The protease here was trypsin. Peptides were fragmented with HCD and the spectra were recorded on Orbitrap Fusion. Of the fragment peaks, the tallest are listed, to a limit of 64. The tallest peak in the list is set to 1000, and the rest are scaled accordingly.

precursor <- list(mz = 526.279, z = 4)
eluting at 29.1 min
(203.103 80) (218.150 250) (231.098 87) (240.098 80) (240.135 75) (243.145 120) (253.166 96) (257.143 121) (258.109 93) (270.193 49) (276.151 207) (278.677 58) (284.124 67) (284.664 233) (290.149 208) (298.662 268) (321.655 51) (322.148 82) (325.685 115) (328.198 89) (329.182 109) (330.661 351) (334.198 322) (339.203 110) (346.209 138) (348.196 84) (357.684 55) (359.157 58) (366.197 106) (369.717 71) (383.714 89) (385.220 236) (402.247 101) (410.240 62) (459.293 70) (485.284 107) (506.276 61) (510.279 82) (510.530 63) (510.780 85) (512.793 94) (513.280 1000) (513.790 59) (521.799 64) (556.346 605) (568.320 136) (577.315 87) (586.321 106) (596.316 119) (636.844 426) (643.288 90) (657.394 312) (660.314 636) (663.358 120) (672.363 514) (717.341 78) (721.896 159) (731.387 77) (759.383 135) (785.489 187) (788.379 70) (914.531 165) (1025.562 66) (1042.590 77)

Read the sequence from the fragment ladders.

The precursor sits at m/z 526.279 with charge 4+, so the neutral mass is 2101.087 Da.

Starting from water plus a proton (19.018), the y series reads from the C-terminus:
y2 218.150: +199.132 = a gap consistent with A + K
y3 346.209: +128.059 = Q
y4 459.293: +113.084 = L/I
y5 556.346: +97.053 = P
y6 657.394: +101.048 = T
y7 785.489: +128.095 = K
y8 914.531: +129.042 = E
y9 1042.590: +128.059 = Q
MH+ exceeds the last y ion by 1059.50, corresponding to residues left unassigned

Starting from a proton (1.007), the b series reads from the N-terminus:
b2 270.193: +269.186 = a gap consistent with L/I + R
b3 385.220: +115.027 = D
b4 513.280: +128.060 = Q
b5 660.314: +147.034 = M(+15.99)
b6 759.383: +99.069 = V

Between the cleavages of b 759.383 and y 1042.590, by the precursor mass: 301.13 = residues left unassigned

Combined: (269.186 Da)DQM[+15.9949]V(301.13 Da)QEKTPLQ(199.132 Da). These steps give only the mass of each gap. Leu and Ile weigh the same, so both are written L.

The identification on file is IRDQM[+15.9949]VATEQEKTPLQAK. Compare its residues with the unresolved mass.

IR accounts for the 269.186 gap (calc. 269.185).
ATE accounts for the 301.13 gap (calc. 301.127).
AK accounts for the 199.132 gap (calc. 199.132).
The peptide's calculated mass is 2101.084 Da.

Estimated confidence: confident, 99%
Ion assignments: 218.150 (y2), 346.209 (y3), 459.293 (y4), 556.346 (y5), 278.677 (y5^2+), 657.394 (y6), 785.489 (y7), 914.531 (y8), 1042.590 (y9), 521.799 (y9^2+), 586.321 (y10^2+), 636.844 (y11^2+), 672.363 (y12^2+), 721.896 (y13^2+), 270.193 (b2), 385.220 (b3), 513.280 (b4), 257.143 (b4^2+), 660.314 (b5), 330.661 (b5^2+), 759.383 (b6), 328.198 (y3-H2O), 329.182 (y3-NH3), 1025.562 (y9-NH3), 512.793 (y9-H2O^2+), 577.315 (y10-H2O^2+), 663.358 (y12-H2O^2+), 253.166 (b2-NH3), 596.316 (b5-CH4SO), 643.288 (b5-NH3), 321.655 (b5-H2O^2+), 322.148 (b5-NH3^2+), 485.284 (a4), 731.387 (a6), 510.279 (prec-CH4SO^4+), 203.103 (internal TE-CO), 231.098 (internal TE), 240.098 (internal EQ-H2O), 258.109 (internal EQ), 339.203 (internal PLQ), 359.157 (internal TEQ), 410.240 (internal PLQA), 510.530 (prec-CH4SO^4+ isotope), 510.780 (prec-CH4SO^4+ 2nd isotope)